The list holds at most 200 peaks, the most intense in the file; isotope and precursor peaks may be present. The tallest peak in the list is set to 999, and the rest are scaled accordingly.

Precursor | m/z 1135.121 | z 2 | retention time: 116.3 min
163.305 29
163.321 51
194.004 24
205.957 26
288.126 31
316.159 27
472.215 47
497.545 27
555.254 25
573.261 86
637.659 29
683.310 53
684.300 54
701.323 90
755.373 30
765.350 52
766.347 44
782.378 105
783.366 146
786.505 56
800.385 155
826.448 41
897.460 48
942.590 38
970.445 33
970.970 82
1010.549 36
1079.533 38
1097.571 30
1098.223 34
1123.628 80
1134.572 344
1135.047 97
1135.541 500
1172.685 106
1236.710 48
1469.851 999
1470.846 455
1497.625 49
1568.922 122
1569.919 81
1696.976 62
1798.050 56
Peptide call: AASQNTQVPTVTEGVAAALLLSK
Confidence: probable
Mods: none
Theoretical neutral mass: 2268.2325 Da
Backbone bonds with an ion: 7 of 22
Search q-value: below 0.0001
Fragment assignments:
| m/z | ion |
|---|---|
| 1469.851 | y15 |
| 1470.846 | y15 M+1 |
| 800.385 | b8 |
| 783.366 | b8-NH3 |
| 1568.922 | y16 |
| 1172.685 | y12 |
| 782.378 | b8-H2O |
| 701.323 | b7 |
| 573.261 | b6 |
| 1569.919 | y16 M+1 |
| 1696.976 | y17 |
| 1798.050 | y18 |
| 786.505 | y8 |
| 684.300 | b7-NH3 |
| 683.310 | b7-H2O |
| 472.215 | b5 |
| 1079.533 | b11-H2O |
| 942.590 | y10 |
| 1097.571 | b11 |
| 555.254 | b6-H2O |

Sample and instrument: Source species: Cricetulus griseus. Sample conditions: strain: CHO-K1 (monoclonal antibody producing); material: cells; medium: SFM-II; treatment: 37 °C (no shift). Digestion: trypsin. Peptides were fragmented with HCD and the spectra were recorded on Orbitrap Eclipse.